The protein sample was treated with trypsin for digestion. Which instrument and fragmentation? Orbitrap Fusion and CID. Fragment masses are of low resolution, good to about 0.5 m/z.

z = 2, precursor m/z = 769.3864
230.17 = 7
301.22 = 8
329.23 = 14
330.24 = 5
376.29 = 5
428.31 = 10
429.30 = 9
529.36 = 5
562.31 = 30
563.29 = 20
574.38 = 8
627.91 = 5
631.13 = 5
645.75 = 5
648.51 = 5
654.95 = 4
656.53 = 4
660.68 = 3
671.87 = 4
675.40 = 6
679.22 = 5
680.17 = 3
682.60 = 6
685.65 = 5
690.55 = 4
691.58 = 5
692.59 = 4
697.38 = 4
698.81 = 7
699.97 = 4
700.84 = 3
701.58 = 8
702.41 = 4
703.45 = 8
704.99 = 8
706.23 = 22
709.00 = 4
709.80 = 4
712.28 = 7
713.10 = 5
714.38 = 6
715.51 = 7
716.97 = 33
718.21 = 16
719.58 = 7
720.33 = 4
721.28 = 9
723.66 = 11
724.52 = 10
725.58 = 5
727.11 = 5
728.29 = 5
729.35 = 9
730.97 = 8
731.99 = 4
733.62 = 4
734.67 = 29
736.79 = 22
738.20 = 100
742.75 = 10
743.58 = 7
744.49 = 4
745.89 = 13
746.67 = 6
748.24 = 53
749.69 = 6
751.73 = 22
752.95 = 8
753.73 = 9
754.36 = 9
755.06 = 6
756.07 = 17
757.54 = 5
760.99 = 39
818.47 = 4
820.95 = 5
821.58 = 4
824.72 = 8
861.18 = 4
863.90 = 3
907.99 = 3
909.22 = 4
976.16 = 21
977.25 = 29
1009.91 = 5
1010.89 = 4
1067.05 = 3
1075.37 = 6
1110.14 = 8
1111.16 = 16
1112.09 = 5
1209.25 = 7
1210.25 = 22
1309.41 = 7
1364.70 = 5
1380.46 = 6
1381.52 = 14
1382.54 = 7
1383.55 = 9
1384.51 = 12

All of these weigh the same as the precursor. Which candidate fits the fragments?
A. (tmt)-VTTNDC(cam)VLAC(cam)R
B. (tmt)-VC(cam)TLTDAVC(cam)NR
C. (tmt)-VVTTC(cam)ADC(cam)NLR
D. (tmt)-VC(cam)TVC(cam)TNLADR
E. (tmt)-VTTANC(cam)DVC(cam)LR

Option: C; peptide: (tmt)-VVTTC(cam)ADC(cam)NLR. Matched ions (b and y): 3 for A, 4 for B, 11 for C, 2 for D and 2 for E.

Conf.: very strong, 98%
Labelled peaks: 301.22 -> a1, 329.23 -> b1, 428.31 -> b2, 529.36 -> b3, 562.31 -> y4, 748.24 -> y6